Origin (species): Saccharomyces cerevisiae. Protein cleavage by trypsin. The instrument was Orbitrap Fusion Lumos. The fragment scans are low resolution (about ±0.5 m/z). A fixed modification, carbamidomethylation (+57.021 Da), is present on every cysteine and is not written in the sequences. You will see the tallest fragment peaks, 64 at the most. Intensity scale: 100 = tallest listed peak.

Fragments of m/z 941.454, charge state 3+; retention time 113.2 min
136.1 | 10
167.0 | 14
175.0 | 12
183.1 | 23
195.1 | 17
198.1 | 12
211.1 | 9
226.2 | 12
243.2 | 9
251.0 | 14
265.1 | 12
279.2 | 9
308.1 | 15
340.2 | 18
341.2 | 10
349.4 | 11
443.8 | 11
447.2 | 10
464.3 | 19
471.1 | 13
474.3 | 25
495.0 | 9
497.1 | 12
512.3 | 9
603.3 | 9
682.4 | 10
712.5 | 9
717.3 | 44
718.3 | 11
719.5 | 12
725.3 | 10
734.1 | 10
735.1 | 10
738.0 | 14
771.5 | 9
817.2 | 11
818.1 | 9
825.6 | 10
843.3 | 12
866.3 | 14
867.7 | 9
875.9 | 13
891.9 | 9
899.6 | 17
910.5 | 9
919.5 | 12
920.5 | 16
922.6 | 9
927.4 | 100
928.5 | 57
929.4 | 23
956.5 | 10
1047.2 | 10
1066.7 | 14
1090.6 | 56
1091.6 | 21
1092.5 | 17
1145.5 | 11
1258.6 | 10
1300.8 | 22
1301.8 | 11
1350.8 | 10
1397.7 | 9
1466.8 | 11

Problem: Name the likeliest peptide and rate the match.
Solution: DYNKPVPQNMAPS(+79.97)PIYPINEPTTR
Probability correct: 99%

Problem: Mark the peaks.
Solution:
mz,ion
136.1,imm(Y)
175.0,y1
279.2,b2
464.3,y8^2+
474.3,y4
603.3,y5
717.3,y6 or b6
734.1,y13-H3PO4^2+ or y12^2+
891.9,y16-H3PO4^2+
899.6,b16-H3PO4^2+
910.5,y8-NH3
927.4,y8
928.5,y8 isotope
1090.6,y9
1091.6,y9 isotope
1258.6,b11
1300.8,y11
1301.8,y11 isotope

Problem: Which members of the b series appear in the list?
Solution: b2 and b11.

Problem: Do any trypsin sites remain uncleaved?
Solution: It has none.

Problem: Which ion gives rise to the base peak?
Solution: The ion at m/z 927.4 is y8, corresponding to the last 8 residues (PINEPTTR), charge 1+.